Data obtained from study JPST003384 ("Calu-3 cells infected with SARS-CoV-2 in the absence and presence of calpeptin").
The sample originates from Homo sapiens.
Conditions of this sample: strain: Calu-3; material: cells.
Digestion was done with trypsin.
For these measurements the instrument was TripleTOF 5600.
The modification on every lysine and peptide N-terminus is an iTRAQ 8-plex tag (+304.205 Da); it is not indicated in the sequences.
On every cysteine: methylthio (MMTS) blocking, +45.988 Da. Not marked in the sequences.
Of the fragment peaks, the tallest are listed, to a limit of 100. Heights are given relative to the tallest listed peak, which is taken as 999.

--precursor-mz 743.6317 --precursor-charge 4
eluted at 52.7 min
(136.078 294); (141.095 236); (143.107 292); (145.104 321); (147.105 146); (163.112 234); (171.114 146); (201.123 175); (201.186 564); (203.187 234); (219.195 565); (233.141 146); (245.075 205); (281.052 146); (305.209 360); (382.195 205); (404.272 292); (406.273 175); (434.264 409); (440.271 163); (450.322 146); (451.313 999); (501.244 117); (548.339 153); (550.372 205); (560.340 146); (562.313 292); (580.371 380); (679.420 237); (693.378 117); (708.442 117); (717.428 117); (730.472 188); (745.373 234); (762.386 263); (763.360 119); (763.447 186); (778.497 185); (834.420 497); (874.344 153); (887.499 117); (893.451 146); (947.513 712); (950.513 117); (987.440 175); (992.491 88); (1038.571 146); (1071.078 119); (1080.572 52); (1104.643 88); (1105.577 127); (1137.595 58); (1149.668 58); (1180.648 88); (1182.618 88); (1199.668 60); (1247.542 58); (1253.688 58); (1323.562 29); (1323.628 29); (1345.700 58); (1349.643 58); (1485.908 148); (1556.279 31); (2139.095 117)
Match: EQNSALPTSSQDEELMEVVEK, good
Modified residues: only the fixed ones | Molecular formula: C111[13C]14H207N31[15N]2O47S | Monoisotopic mass: 2970.4953 Da | Mass error: +0.8 ppm | Cleavages seen: 8 of 20 | Source protein: Serine/arginine repetitive matrix protein 2 (SRRM2, Q9UQ35) | Measured neutral mass: 2970.498 Da | Stretches of unproven order: E1-Q2, N3-A5, P7-L15, M16-E17
Matched peaks: y1 at 451.313, y2 at 580.371, y3 at 679.420, y4 at 778.497, y6 at 1038.571, b2 at 562.313, b5 at 834.420, b6 at 947.513, b4-H2O at 745.373, cleaved tag at 305.209